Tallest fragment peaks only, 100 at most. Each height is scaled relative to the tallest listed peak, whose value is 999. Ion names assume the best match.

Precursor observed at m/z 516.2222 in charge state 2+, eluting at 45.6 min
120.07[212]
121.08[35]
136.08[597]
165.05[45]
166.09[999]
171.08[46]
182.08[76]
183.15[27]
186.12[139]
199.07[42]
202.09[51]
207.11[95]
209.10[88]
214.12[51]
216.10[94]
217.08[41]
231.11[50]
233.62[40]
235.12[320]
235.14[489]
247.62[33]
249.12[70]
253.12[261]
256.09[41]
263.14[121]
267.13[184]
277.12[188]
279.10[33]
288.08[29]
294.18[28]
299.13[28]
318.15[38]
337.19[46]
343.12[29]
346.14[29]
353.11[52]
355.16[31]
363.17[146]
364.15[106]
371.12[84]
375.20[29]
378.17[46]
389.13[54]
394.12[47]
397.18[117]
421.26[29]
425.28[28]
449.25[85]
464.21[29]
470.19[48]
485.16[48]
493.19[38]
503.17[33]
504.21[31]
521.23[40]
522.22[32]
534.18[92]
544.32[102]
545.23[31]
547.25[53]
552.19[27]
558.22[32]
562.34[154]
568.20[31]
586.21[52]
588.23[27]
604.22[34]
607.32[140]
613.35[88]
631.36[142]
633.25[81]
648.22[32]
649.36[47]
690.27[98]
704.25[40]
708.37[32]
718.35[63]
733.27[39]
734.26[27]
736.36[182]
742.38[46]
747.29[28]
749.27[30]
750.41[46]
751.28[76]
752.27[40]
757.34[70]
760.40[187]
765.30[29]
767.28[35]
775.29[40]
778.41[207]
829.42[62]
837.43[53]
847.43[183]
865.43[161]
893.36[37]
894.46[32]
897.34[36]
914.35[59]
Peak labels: 166.09 [y1+ +F]; 267.13 [y2+ +T]; 263.14 [b2+ +VY]; 378.17 [b3+ +D]; 493.19 [b4+ +D]; 765.30 [b7+ +GTN]; 249.12 [y2-H2O+]; 363.17 [y3-H2O+]; 364.15 [y3-NH3+]; 464.21 [y4-H2O+]; 521.23 [y5-H2O+]; 522.22 [y5-NH3+]; 751.28 [y7-H2O+]; 752.27 [y7-NH3+]; 914.35 [y8-H2O+]; 633.25 [b6-H2O+]; 747.29 [b7-H2O+]; 235.14 [a2+]; 288.08 [internal DDG]; 389.13 [internal DDGT]; 394.12 [internal YDD]; 136.08 [immonium Y]
Assignment: VYDDGTNTF
Certainty: confident, 99%
Formula: C45H62N10O18
Calculated monoisotopic mass: 1030.4244 Da
Explained intensity: 37%
Bonds covered: 5 of 8
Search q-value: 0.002
Source protein: Phosphatidylserine synthase 2 (PTDSS2, Q9BVG9)
Species: Homo sapiens
Stretches of unproven order: V1-Y2, G5-N7
Probable co-eluting peptide: HPTIISESF (2+, m/z 515.77): 235.12 [b2+]; 253.12 [y2+]; 449.25 [b4+]; 562.34 [b5+]; 649.36 [b6+]; 778.41 [b7+]

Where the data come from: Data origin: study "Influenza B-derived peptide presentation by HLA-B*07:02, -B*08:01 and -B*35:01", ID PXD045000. Taxon: Homo sapiens. Sample conditions: strain: C1R.B*35:01; material: B-lymphoblastoid cells; genotype: transfected with HLA-B*35:01; treatment: uninfected; extract: HLA class I peptides immunopurified with W6/32 antibody; fraction: pool 2. The workflow contained no protease digestion step. These spectra were measured on Q Exactive.